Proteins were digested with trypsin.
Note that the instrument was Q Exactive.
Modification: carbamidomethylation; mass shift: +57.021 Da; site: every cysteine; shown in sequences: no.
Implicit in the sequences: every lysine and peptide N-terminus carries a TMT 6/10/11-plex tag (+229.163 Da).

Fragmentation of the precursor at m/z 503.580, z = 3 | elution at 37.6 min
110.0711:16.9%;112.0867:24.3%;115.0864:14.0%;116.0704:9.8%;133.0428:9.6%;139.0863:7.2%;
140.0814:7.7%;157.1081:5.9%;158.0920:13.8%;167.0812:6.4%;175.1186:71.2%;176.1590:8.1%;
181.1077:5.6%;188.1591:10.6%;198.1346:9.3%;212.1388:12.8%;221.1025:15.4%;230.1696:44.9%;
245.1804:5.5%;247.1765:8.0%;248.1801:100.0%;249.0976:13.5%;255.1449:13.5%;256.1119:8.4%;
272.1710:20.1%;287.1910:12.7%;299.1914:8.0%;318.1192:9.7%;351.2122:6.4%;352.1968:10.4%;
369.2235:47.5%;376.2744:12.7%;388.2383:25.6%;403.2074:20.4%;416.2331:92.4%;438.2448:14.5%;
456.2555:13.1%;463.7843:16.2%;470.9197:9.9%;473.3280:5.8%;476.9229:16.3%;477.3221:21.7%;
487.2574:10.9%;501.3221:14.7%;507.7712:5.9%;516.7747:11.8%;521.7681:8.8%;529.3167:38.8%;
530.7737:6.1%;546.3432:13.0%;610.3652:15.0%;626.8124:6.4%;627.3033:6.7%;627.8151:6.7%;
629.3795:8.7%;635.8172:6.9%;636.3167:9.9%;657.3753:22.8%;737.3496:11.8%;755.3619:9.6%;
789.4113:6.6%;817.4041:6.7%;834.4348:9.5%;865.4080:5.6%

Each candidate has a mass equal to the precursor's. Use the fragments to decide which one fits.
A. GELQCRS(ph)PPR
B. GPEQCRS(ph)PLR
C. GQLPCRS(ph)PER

(A)
b and y ions matched: 9 for A, 2 for B and 2 for C.

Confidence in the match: 0.99
Fragment assignments:
imm R-NH3	112.0867
imm C(cam)	133.0428
y1-H2O	157.1081
y1-NH3	158.0920
y1	175.1186
cleaved tag	230.1696
y2-NH3	255.1449
y2	272.1710
b1	287.1910
y3-H2O	351.2122
y3-NH3	352.1968
y3	369.2235
a2	388.2383
b2	416.2331
y4-H3PO4	438.2448
parent-H3PO4³⁺	470.9197
b6²⁺	487.2574
a3	501.3221
b7-H3PO4²⁺	521.7681
b3	529.3167
a4	629.3795
b4	657.3753
a5	789.4113
b5	817.4041